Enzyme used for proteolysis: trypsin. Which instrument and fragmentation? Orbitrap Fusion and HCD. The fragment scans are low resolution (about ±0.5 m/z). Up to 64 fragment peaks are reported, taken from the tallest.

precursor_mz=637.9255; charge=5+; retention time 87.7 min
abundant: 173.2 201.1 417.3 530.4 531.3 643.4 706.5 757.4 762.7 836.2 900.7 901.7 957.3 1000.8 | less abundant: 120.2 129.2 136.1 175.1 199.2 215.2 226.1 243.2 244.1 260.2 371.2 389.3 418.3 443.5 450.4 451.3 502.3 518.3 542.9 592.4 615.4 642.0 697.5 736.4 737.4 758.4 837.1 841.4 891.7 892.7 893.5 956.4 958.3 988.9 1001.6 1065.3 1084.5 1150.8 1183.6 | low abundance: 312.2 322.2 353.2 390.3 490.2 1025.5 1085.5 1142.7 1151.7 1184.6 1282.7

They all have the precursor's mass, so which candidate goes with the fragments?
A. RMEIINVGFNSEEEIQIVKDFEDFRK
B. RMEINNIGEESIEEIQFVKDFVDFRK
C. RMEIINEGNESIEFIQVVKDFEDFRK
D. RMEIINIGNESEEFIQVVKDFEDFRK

Option C. Matched ions (b and y): 16 for A, 12 for B, 24 for C and 20 for D.

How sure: high
Peak identities:
450.4  y3
841.4  y6
956.4  y7
1084.5  y8
542.9  y8++
1183.6  y9
592.4  y9++
1282.7  y10
642.0  y10++
762.7  y12++
836.2  y13++
900.7  y14++
957.3  y15++
1000.8  y16++
1065.3  y17++
1150.8  y19++
417.3  b3
530.4  b4
643.4  b5
322.2  b5++
757.4  b6
891.7  y14-H2O++
260.2  a2
389.3  a3
502.3  a4
615.4  a5
129.2  a1 or y1-H2O
120.2  immonium F
418.3  b3 isotope
451.3  y3 isotope
531.3  b4 isotope
1085.5  y8 isotope
1184.6  y9 isotope